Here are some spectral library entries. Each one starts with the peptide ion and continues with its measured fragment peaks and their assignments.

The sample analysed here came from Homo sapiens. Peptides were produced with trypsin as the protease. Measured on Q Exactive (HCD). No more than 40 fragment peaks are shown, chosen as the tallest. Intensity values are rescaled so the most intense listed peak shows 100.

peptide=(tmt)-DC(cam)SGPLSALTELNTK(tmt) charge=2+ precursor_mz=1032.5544
pk 138.055 20
pk 188.160 9
pk 230.170 100 = whole tag
pk 248.180 22
pk 343.254 12
pk 345.197 16 = b(1)
pk 376.275 46 = y(1)
pk 377.238 14
pk 477.233 5 = a(2)
pk 477.323 12 = y(2)
pk 505.228 5 = b(2)
pk 524.307 9
pk 564.264 9 = a(3)
pk 591.363 16 = y(3)
pk 592.259 13 = b(3)
pk 649.279 14 = b(4)
pk 652.366 10
pk 704.448 14 = y(4)
pk 732.445 5
pk 753.413 10
pk 824.450 11
pk 831.425 9 = a(6)
pk 833.492 5 = y(5)
pk 859.419 11 = b(6)
pk 928.439 4 = b(7)-H2O
pk 934.540 10 = y(6)
pk 946.453 10 = b(7)
pk 958.535 18
pk 999.468 5 = b(8)-H2O
pk 1008.500 15
pk 1017.489 9 = b(8)
pk 1024.041 5 = parent-NH3²⁺
pk 1024.545 11 = parent-NH3²⁺ 13C
pk 1057.605 10
pk 1130.564 4 = b(9)
pk 1241.658 11
pk 1360.662 8 = b(11)
pk 1906.966 7
pk 1907.973 12
pk 1909.990 11
Assignment confidence: 99%